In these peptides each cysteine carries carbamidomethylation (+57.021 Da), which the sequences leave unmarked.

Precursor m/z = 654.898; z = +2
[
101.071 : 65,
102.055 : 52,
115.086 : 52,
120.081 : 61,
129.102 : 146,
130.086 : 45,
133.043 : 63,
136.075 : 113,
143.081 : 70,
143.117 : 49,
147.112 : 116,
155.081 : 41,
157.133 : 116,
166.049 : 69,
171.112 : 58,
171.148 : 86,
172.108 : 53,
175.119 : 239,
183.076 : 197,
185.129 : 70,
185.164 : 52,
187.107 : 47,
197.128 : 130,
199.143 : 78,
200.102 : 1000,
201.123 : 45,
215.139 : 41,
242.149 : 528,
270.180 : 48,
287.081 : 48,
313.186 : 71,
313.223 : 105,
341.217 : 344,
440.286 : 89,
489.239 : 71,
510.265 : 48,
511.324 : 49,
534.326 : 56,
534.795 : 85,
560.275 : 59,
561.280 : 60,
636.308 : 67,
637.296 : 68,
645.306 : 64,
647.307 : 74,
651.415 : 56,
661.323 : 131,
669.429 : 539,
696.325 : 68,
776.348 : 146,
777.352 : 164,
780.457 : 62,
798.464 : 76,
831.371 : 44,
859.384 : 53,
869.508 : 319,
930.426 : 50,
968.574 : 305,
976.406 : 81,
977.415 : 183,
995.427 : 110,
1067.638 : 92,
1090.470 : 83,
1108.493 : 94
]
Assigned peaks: 147.112 is y1 +K, 669.429 is y6, 798.464 is y7 +E, 869.508 is y8 +A, 968.574 is y9 +V, 1067.638 is y10 +V, 534.326 is y10^2+, 143.081 is b2 +AA, 242.149 is b3 +V, 341.217 is b4 +V, 440.286 is b5 +V, 511.324 is b6 +A, 129.102 is y1-18, 130.086 is y1-17, 651.415 is y6-18, 780.457 is y7-18, 115.086 is a2, 313.223 is a4, 270.180 is internal-AVV, 102.055 is immonium E
Top candidate: AAVVVAEPPKLSK, high
Modified residues: none; Theoretical neutral mass: 1307.7813 Da; Share of listed intensity explained: 41%; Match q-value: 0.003; Source protein: Flavodoxin-like domain-containing protein (AXG93_4461s1430, A0A176WRJ6); Protein positions: 79-91; Measured neutral mass: 1307.781 Da; Specificity: one end was not made by the enzyme; Order not shown by the fragments: P8-S12

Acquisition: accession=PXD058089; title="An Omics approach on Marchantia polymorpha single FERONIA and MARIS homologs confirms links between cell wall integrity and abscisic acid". Species sampled: Marchantia polymorpha. The sample: run type: fraction series; material: thallus with rhizoids; pooled conditions: Tak-1, Tak-2, Mpfer-1, Mpmri-1; extract: strong cation exchange fractionation; fraction: SCX fraction 6. Digestion enzyme: trypsin. Instrument and fragmentation method: Q Exactive Plus, HCD.